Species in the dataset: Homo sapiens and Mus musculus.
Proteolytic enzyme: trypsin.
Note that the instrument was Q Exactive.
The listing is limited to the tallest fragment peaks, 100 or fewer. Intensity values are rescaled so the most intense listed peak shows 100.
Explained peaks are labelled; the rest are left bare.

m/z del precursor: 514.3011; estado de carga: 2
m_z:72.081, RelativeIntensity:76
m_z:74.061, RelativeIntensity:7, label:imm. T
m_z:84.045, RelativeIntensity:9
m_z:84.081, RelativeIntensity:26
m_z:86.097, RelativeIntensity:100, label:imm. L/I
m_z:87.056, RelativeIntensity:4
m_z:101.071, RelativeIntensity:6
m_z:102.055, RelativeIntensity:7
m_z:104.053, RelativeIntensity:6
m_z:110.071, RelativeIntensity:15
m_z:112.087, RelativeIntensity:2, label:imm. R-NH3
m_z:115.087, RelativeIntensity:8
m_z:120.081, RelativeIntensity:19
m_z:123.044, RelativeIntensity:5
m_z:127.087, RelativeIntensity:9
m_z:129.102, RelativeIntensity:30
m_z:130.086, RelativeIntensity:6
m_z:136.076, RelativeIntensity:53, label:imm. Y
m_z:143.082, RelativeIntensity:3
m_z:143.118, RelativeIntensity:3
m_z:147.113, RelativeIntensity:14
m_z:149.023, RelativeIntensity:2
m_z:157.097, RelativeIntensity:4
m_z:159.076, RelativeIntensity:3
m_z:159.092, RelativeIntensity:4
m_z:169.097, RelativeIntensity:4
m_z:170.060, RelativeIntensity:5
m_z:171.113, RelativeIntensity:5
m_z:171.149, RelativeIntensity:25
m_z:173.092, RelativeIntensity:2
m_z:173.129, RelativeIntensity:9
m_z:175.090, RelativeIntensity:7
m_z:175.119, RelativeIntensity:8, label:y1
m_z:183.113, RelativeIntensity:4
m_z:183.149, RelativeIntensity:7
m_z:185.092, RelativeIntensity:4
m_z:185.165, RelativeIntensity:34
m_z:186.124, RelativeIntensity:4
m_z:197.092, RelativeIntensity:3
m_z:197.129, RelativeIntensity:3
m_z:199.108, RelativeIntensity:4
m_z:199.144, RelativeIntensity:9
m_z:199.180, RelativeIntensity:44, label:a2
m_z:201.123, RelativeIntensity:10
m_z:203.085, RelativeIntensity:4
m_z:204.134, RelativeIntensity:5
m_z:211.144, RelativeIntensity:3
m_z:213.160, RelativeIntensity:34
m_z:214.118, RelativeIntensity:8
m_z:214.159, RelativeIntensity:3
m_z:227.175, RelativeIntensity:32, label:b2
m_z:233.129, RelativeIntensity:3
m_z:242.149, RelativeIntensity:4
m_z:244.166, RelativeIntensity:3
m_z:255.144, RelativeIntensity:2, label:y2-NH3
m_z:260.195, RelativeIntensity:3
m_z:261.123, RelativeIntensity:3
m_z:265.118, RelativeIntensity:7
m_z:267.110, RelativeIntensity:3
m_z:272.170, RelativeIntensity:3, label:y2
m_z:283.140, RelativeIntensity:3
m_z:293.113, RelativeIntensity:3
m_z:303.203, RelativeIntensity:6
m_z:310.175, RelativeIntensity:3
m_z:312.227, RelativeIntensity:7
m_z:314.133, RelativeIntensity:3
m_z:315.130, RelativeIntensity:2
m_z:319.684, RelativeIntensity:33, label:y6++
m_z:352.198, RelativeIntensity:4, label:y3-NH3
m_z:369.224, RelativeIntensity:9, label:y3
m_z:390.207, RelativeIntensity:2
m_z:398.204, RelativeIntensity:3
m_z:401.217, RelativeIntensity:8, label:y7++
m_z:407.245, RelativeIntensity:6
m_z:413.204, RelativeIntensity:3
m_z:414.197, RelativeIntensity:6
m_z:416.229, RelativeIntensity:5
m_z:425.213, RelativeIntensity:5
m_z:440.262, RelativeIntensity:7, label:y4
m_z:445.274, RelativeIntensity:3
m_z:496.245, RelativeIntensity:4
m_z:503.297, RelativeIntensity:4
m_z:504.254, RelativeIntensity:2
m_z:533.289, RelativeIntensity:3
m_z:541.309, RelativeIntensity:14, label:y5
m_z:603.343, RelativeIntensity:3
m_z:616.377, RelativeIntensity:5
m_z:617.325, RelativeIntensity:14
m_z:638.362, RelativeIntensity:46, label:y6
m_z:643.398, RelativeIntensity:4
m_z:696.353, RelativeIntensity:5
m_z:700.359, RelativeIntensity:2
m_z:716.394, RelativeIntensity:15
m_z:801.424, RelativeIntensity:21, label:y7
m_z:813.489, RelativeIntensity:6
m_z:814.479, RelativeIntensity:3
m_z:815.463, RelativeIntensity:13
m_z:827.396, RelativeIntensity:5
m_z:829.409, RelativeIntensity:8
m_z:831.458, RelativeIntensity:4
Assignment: IIYPTAPPR
How sure: 99%
Alternative assignments: nothing close
PTMs: none | Molecular formula: C49H78N12O12 | Calculated monoisotopic mass: 1026.5862 Da | Precursor error: +1.4 ppm | Intensity explained: 38% | Cleavages seen: 7 of 8 | Source protein: Lysophospholipase-like protein 1 (LYPLAL1, Q5VWZ2) | Residues: 56-64 | Protein's organism: Homo sapiens | Order not fixed by the main ion series: none
Likely co-fragmented peptide: SPEVLLGSAR, 2+, precursor 514.79. Ions: b2 185.09, b3 314.13, y4 390.21, b4 413.20, y6 616.38